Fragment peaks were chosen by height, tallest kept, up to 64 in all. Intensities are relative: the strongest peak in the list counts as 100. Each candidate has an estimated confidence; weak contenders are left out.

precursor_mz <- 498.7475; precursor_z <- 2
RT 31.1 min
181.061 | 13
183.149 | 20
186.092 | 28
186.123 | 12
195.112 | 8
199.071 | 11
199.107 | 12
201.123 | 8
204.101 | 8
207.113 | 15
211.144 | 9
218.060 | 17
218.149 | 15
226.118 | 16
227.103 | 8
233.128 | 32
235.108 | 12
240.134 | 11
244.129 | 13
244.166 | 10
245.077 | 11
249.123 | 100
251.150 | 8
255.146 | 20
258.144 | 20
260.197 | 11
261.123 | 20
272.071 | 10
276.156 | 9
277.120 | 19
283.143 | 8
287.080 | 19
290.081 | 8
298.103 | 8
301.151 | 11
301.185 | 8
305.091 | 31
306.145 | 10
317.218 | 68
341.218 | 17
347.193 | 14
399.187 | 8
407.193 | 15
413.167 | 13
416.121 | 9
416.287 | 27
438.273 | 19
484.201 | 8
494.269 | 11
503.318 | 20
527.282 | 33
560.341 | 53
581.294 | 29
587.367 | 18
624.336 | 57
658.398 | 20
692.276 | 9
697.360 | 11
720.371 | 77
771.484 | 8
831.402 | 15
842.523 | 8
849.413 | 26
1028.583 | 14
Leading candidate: FEC(+57.02)GSVGLK
Match confidence: 0.99
Modifications: carbamidomethylation on C3; Formula: C43H69N11O14S; Theoretical neutral mass: 995.4746 Da; Cleavages seen: 7 of 8; Protein: Peptide-N(4)-(N-acetyl-beta-glucosaminyl)asparagine amidase (NGLY1, Q96IV0); Species: Homo sapiens; Measured neutral mass: 995.480 Da
Fragment ions: 249.123 (a2) | 720.371 (y7) | 317.218 (y3) | 560.341 (y6) | 305.091 (int(C(+57.02)GS)) | 416.287 (y4) | 849.413 (y8) | 503.318 (y5) | 287.080 (int(C(+57.02)GS-H2O)) | 277.120 (b2) | 226.118 (int(GSV-H2O)) | 831.402 (y8-H2O) | 244.129 (int(GSV)) | 260.197 (y2) | 301.151 (int(GSVG))

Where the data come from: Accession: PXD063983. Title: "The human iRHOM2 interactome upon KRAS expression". The sample was sourced from Homo sapiens. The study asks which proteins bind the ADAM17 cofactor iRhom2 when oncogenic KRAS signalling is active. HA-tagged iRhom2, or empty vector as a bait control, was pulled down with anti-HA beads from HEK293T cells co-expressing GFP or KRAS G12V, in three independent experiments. Sample details: material: cells (anti-HA immunoprecipitate); genotype: HA-iRhom2 wild type; treatment: GFP control; medium: DMEM high glucose with 10% FBS; extract: anti-HA pull-down, on-bead tryptic digest. enzyme=trypsin. Measured on Q Exactive (HCD).